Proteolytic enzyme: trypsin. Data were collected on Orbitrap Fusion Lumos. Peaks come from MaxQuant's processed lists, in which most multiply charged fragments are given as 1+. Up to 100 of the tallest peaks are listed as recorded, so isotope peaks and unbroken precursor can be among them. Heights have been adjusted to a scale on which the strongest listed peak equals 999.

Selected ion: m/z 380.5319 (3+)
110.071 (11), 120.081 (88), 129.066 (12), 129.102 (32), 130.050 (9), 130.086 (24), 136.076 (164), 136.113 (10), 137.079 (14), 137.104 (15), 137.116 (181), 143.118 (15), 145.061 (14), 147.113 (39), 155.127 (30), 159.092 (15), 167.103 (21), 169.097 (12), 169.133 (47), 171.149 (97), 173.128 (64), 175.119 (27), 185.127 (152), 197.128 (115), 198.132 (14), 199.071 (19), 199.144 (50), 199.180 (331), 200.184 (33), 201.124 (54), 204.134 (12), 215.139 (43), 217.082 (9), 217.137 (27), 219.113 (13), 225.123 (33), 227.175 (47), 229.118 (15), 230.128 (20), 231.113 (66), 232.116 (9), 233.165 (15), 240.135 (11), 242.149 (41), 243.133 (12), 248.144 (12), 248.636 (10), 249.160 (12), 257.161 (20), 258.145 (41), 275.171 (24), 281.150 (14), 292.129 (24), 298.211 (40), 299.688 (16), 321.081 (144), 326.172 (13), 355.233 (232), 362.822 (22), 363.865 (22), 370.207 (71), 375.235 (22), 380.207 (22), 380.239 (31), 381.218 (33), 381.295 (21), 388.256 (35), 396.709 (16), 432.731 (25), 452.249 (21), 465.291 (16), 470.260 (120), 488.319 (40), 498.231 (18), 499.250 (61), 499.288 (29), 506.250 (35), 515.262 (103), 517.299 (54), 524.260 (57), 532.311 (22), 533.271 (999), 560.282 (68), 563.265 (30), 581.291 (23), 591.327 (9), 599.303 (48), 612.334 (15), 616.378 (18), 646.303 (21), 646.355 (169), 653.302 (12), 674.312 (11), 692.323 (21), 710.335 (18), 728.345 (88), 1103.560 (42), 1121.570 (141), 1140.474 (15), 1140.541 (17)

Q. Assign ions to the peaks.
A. 185.127 (y1) | 298.211 (y2) | 355.233 (y3) | 470.260 (y4) | 599.303 (y5) | 728.345 (y6) | 432.731 (y7++) | 452.249 (y4-H2O) | 581.291 (y5-H2O) | 710.335 (y6-H2O) | 524.260 (b4-NH3) | 653.302 (b5-NH3) | 120.081 (immonium F)

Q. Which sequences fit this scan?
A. QFK(+8)EEDGLR(+10)
Posterior probability: 99%

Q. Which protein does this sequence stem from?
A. Vesicle-associated membrane protein-associated protein B/C (VAPB, O95292), residues 189 to 197.

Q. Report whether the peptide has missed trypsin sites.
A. It has none.

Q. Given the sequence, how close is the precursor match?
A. From the calculated m/z, 380.5319, an error of +0.1 ppm follows.